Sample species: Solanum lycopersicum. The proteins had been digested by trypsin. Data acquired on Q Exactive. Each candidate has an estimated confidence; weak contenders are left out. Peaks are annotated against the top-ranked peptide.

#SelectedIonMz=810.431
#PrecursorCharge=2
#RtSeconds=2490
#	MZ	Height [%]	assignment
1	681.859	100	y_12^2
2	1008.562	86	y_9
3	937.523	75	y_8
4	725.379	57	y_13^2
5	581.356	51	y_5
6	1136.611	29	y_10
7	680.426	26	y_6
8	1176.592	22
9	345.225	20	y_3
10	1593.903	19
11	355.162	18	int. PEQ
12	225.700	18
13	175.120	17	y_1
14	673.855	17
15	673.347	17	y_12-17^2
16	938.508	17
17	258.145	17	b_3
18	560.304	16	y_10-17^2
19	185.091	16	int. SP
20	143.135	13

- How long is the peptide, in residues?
  Length: 15 residues.

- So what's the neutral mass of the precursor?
  Evaluating 2 × (m/z − 1.00728) gives 1618.847 Da.

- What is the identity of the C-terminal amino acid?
  Arginine (R).

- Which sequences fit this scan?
  VASPEQAQEVHVAVR, 0.99